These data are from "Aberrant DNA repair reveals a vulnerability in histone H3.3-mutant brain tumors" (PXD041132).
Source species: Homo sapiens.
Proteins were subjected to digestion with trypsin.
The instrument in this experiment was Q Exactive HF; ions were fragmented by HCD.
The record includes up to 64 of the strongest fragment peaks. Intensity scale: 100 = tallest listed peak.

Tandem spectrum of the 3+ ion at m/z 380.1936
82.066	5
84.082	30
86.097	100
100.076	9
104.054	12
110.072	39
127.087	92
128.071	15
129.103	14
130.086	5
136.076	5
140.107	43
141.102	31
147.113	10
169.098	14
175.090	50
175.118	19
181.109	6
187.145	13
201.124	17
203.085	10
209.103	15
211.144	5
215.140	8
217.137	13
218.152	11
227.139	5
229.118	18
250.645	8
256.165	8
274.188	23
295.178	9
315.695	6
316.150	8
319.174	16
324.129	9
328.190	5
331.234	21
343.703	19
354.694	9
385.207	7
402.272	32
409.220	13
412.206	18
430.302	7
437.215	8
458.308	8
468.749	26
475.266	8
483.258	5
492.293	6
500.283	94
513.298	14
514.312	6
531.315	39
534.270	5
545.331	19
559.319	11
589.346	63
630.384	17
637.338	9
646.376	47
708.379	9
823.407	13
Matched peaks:
175.118: y1 +R
274.188: y2 +V
500.283: y4 +PE
250.645: y4(2+)
637.338: y5 +H
319.174: y5(2+)
708.379: y6 +A
354.694: y6(2+)
823.407: y7 +D
412.206: y7(2+)
468.749: y8(2+) +L
534.270: y9(2+) +M
203.085: b2 +AM
483.258: y4-17
175.090: a2
324.129: internal-DAH
437.215: internal-LDAH
86.097: imm L/I
104.054: imm M
110.072: imm H
Plausible peptides:
* AMLDAHPEVR - 0.98
Mods: none | Molecular formula: C48H79N15O15S | Calculated mass: 1137.5601 Da | Precursor error: -1.0 ppm | Explained intensity: 39% | Bonds covered: 8 of 9 | Protein: Protein-tyrosine sulfotransferase 2 (TPST2, O60704) | Organism: Homo sapiens | Neutral mass: 1137.559 Da